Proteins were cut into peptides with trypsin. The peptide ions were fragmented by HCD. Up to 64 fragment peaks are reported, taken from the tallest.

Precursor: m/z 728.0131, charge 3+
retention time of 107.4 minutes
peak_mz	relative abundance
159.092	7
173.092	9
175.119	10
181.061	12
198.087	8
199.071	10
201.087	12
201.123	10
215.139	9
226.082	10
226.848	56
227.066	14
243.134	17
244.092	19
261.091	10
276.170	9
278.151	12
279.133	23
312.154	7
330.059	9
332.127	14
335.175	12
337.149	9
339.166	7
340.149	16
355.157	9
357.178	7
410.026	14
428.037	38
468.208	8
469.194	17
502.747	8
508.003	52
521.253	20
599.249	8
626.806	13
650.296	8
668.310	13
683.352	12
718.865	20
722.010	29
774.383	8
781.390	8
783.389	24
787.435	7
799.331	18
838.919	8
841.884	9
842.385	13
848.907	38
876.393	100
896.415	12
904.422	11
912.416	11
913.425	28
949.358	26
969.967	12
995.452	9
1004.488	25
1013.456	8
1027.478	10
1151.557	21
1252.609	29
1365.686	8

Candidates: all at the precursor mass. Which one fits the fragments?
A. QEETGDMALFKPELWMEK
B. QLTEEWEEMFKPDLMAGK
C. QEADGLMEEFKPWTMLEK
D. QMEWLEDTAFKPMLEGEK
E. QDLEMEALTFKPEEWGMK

Select E (QDLEMEALTFKPEEWGMK). b and y ion matches: 1 for A, 1 for B, 1 for C, 3 for D and 20 for E.

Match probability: 99%
Marked peaks: [(159.092, "imm W"), (173.092, "int(EA-CO)"), (201.087, "int(EA)"), (215.139, "int(LT)"), (226.082, "b2-H2O+"), (227.066, "b2-NH3+"), (243.134, "int(LE)"), (244.092, "b2+"), (261.091, "int(EM)"), (276.170, "int(FK)"), (278.151, "y2+"), (332.127, "int(MEA)"), (335.175, "y3+"), (339.166, "b3-H2O+"), (340.149, "b3-NH3+"), (357.178, "b3+"), (468.208, "b4-H2O+"), (469.194, "b4-NH3+"), (502.747, "y8++"), (521.253, "y4+"), (599.249, "b5-H2O+"), (626.806, "y10++"), (650.296, "y5+"), (683.352, "y11++"), (718.865, "y12++"), (722.010, "p-H2O+++"), (774.383, "y13-H2O++"), (783.389, "y13++"), (799.331, "b7-H2O+"), (848.907, "y14++"), (876.393, "y7+"), (904.422, "y15-H2O++"), (912.416, "b8-H2O+"), (913.425, "y15++"), (969.967, "y16++"), (1004.488, "y8+"), (1013.456, "b9-H2O+"), (1027.478, "y17++"), (1151.557, "y9+"), (1252.609, "y10+"), (1365.686, "y11+")]